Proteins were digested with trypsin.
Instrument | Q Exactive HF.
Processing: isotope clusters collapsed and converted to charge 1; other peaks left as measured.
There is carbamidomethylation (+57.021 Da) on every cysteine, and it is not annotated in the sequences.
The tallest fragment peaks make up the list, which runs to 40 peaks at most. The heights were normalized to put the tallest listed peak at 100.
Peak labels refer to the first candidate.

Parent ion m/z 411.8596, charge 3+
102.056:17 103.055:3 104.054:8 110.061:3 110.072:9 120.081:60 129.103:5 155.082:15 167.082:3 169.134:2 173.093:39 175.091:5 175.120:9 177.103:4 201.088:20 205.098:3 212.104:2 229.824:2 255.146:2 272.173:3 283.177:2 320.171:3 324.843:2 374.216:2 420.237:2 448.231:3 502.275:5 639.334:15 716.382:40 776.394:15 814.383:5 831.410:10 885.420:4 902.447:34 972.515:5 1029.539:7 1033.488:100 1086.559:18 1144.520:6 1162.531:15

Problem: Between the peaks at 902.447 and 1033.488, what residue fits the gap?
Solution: Taking the difference yields 131.041, in agreement with methionine (M), residue mass 131.040.

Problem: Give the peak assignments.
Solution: y1 at 175.12; y2 at 272.17; y6 at 716.38; y7 at 831.41; y8 at 902.45; y9 at 1033.49; y10 at 1162.53; b2 at 201.09; y2-NH3 at 255.15; y7-NH3 at 814.38; y8-NH3 at 885.42; y10-H2O at 1144.52; a2 at 173.09; imm. E at 102.06; imm. M at 104.05

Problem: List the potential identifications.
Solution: AEMADSNRSPR (0.99)

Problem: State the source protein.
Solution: DNA (cytosine-5)-methyltransferase 1 (Dnmt1, P13864), residues 117 to 127.

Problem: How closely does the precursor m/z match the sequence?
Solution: Calculated m/z 411.8595 implies an error of +0.2 ppm.

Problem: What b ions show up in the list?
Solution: b2.

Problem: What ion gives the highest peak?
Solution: m/z 1033.488 corresponds to y9, i.e. the last 9 residues (MADSNRSPR), charge 1+.